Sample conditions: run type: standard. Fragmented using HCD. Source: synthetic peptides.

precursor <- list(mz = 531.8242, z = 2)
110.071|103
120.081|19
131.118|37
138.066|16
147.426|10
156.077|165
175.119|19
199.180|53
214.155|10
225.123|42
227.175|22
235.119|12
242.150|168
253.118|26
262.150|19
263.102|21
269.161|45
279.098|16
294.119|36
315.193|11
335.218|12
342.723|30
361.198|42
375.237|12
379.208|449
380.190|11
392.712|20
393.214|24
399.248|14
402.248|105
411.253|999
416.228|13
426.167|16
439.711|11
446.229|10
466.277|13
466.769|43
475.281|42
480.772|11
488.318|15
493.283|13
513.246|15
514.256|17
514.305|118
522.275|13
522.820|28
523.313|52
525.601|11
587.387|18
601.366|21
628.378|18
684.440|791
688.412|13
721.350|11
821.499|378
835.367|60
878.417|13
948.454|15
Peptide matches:
1. LQHPVLLSR, 99%
Modifications: none
Molecular formula: C48H83N15O12
Calculated mass: 1061.6346 Da
Matched intensity: 80%
Bond coverage: 8 of 8
Annotation: 411.253 (y7++), 684.440 (y6), 379.208 (b3), 821.499 (y7), 242.150 (b2), 402.248 (y7-H2O++), 110.071 (Imm-H), 199.180 (int. LL-CO), 523.313 (p-NH3++), 466.769 (y8-NH3++), 225.123 (b2-NH3), 475.281 (y8++), 361.198 (b3-H2O), 342.723 (y6++), 522.820 (p-H2O++), 227.175 (int. LL), 175.119 (y1), 262.150 (y2), 587.387 (y5), 488.318 (y4), 466.277 (y8-H2O++), 688.412 (b6), 235.119 (int. HP), 375.237 (y3), 214.155 (a2)